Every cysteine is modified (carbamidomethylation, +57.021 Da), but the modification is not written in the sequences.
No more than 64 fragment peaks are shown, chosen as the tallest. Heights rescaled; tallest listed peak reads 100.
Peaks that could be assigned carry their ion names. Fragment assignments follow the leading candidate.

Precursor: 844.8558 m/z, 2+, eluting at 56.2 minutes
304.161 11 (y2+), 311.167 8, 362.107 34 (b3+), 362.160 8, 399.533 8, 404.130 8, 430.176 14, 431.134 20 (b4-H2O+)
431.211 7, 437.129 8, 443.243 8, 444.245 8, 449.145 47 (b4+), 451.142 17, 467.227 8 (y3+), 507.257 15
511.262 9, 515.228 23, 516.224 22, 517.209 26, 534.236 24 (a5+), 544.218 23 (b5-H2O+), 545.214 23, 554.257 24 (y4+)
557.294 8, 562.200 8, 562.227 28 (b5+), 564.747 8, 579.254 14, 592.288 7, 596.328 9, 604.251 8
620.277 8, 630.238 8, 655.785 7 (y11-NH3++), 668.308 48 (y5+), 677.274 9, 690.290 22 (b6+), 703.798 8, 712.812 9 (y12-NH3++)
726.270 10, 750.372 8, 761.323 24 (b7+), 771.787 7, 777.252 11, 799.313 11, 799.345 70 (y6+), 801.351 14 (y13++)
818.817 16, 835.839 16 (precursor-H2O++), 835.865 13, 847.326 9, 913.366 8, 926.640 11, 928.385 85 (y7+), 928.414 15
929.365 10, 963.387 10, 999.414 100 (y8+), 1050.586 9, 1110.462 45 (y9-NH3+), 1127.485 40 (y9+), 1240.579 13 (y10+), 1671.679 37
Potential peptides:
#1 SCNSLQAEMNSYER (firm, 99%)
Precursor mass error: +2.4 ppm; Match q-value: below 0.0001; Taxon: Schizosaccharomyces pombe; Observed mass: 1687.697 Da; Stretches of unproven order: C2-N3, E13-R14

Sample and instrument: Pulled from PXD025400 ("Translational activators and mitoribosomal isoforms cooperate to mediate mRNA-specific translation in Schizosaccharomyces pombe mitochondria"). The analysed material came from Schizosaccharomyces pombe 927. The digestion used trypsin. Run on timsTOF Pro.